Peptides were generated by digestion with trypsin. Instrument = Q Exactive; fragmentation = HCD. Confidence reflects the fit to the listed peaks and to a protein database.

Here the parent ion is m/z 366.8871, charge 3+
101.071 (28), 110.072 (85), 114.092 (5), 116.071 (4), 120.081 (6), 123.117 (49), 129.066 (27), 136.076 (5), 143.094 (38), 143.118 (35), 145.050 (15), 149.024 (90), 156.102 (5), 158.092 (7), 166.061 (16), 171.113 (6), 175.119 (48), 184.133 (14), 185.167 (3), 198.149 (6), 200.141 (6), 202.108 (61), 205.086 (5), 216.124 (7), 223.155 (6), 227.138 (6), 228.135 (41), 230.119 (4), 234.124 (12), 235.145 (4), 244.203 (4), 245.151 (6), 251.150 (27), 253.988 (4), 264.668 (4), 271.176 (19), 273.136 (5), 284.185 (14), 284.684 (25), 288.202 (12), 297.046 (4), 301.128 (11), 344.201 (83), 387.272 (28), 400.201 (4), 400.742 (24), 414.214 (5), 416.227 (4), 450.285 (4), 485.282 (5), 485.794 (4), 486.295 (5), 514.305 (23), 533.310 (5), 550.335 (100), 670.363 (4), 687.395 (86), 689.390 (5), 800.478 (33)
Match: AGIGIN[+0.9840]AGRIR (prob. 80%)
Identified fragments:
101.071 28 a2
110.072 85 ?
114.092 5 ?
116.071 4 ?
120.081 6 ?
123.117 49 ?
129.066 27 b2
136.076 5 ?
143.094 38 ?
143.118 35 ?
145.050 15 ?
149.024 90 ?
156.102 5 ?
158.092 7 y1-NH3
166.061 16 ?
171.113 6 ?
175.119 48 y1
184.133 14 ?
185.167 3 ?
198.149 6 ?
200.141 6 ?
202.108 61 ?
205.086 5 ?
216.124 7 ?
223.155 6 ?
227.138 6 ?
228.135 41 int. GIG
230.119 4 ?
234.124 12 ?
235.145 4 ?
244.203 4 ?
245.151 6 ?
251.150 27 ?
253.988 4 ?
264.668 4 ?
271.176 19 y2-NH3
273.136 5 ?
284.185 14 ?
284.684 25 ?
288.202 12 y2
297.046 4 ?
301.128 11 ?
344.201 83 y6²⁺
387.272 28 ?
400.201 4 ?
400.742 24 y7²⁺
414.214 5 ?
416.227 4 ?
450.285 4 ?
485.282 5 ?
485.794 4 y9²⁺
486.295 5 y9²⁺ 13C
514.305 23 y10²⁺
533.310 5 ?
550.335 100 ?
670.363 4 y6-NH3
687.395 86 y6
689.390 5 ?
800.478 33 y7